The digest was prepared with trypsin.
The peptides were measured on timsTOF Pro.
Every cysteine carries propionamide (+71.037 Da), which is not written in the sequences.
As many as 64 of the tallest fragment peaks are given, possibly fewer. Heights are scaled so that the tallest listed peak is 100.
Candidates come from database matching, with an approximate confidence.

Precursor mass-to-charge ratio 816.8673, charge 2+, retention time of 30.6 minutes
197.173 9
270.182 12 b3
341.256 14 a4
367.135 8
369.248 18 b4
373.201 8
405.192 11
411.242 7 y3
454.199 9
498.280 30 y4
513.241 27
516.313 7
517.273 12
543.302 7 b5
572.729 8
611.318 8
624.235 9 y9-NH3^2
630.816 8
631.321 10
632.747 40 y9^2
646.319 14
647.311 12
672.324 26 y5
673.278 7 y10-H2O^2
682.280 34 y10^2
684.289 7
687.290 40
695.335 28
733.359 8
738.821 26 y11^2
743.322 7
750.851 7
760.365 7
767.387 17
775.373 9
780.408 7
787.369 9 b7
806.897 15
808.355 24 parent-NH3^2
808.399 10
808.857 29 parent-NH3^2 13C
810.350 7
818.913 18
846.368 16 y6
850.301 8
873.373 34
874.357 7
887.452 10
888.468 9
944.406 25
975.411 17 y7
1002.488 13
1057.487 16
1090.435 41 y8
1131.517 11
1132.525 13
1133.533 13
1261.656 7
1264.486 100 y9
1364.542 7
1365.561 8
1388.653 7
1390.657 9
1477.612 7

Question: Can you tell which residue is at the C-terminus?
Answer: It is arginine (R).

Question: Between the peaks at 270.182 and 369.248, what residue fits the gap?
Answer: The interval measures 99.066 and matches valine (V), residue mass 99.068.

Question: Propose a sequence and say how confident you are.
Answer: {"GVLVCDECCSVHR": "confident"}
Looks chimeric with: LQEKEDLQELNDR/2 at m/z 815.41, with y4 517.273, y5 646.319, y7 887.452, y8 1002.488